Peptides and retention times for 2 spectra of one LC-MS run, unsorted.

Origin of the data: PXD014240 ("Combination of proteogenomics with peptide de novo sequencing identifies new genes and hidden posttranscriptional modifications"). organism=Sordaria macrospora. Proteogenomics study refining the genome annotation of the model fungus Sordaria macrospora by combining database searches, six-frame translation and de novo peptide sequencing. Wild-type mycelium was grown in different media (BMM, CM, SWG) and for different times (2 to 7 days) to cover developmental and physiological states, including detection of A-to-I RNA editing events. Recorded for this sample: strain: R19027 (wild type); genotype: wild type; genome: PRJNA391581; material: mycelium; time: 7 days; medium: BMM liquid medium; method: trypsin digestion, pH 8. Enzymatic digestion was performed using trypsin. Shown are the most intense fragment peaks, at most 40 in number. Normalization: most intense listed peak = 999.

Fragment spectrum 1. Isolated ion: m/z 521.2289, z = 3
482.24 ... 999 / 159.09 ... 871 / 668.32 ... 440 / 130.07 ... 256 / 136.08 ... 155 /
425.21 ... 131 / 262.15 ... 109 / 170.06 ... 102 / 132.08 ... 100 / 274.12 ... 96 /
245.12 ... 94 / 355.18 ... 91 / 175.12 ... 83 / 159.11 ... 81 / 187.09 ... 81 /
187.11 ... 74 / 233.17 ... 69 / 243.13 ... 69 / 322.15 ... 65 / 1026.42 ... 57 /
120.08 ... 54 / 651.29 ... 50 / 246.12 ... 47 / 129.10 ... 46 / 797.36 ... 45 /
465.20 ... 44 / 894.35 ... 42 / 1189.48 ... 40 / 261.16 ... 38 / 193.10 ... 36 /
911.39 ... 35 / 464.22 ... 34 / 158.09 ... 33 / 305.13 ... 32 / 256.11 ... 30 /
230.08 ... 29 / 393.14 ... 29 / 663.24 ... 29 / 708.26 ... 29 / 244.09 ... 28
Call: VSWYDNEWGYSR
Probability correct: 0.99
Peak labels: 136.08 (Y immonium); 158.09 (y1-NH3); 159.09 (W immonium); 159.11 (a2); 175.12 (y1); 187.11 (b2); 230.08 (int DN); 244.09 (int NE); 245.12 (y2-NH3); 246.12 (int SW-CO); 256.11 (int SW-H2O); 262.15 (y2); 274.12 (int SW); 355.18 (b3-H2O); 393.14 (int YDN); 425.21 (y3); 464.22 (y4-H2O); 482.24 (y4); 668.32 (y5); 797.36 (y6); 894.35 (b7); 911.39 (y7); 1026.42 (y8); 1189.48 (y9)
Elution time: 56.7 minutes

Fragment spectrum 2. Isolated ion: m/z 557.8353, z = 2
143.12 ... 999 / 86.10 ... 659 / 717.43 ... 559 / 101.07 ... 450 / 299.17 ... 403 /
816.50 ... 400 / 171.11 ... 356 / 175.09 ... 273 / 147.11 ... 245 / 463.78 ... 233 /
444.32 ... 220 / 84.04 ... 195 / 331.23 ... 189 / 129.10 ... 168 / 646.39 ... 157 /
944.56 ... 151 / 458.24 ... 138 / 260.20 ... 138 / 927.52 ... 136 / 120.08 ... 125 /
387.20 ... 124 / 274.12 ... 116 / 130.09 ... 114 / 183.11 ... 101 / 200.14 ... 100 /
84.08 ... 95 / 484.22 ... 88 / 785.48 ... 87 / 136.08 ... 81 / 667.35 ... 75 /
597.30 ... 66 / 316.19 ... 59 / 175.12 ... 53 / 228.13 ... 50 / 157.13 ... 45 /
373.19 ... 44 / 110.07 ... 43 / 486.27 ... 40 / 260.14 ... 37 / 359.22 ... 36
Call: GIQVAW(ox)LALK
Probability correct: 0.90
Peak labels: 84.04 (Q-NH3 immonium); 84.08 (K-NH3 immonium); 86.10 (L/I immonium); 101.07 (Q immonium); 129.10 (y1-H2O); 130.09 (y1-NH3); 143.12 (a2); 147.11 (y1); 171.11 (b2); 200.14 (int QV-CO); 228.13 (int QV); 260.20 (y2); 274.12 (int AW(ox)); 299.17 (b3); 331.23 (y3); 359.22 (y6++); 373.19 (int VAW(ox)); 387.20 (int AW(ox)L); 444.32 (y4); 458.24 (int AW(ox)LA); 486.27 (int VAW(ox)L); 646.39 (y5); 717.43 (y6); 816.50 (y7); 927.52 (y8-NH3); 944.56 (y8)
Elution time: 66.8 minutes